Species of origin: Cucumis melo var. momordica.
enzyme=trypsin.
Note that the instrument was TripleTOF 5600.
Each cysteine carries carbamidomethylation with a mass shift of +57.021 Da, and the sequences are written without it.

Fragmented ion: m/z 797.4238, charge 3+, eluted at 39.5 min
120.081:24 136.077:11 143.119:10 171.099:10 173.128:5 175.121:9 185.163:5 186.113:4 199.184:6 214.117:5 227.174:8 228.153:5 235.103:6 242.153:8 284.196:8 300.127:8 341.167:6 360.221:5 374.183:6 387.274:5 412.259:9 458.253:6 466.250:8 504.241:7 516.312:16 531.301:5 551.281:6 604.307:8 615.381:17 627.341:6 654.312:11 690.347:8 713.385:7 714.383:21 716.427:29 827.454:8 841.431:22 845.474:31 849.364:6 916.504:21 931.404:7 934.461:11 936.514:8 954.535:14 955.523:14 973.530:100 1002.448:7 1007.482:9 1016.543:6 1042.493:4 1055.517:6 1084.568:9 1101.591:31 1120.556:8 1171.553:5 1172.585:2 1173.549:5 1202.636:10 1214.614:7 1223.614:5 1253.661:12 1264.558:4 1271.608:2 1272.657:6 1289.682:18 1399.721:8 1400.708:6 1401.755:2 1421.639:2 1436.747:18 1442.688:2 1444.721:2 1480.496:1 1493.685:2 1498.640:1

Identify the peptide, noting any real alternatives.
  GLLQSDQVLFSTQGAETVEIVR - very high

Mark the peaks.
973.53 y9
1101.59 b10
845.47 y7
716.43 y6
120.08 imm(F)
841.43 b8
916.50 y8
1289.68 b12
1436.75 y13
615.38 y5
516.31 y4
955.52 y9-H2O
954.54 b9
1202.64 y11
143.12 a2
412.26 b4
175.12 y1
1084.57 b10-NH3
1399.72 b13-H2O
284.20 b3
227.17 internal LL
936.51 b9-H2O
827.45 y7-H2O
1272.66 b12-NH3
1400.71 b13-NH3
387.27 y3

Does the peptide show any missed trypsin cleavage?
Missed cleavages: none.

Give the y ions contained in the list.
y1, y3, y4, y5, y6, y7, y8, y9, y11 and y13.

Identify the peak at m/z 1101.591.
The peak at m/z 1101.591 comes from b10, that is, the first 10 residues (GLLQSDQVLF), charge 1+.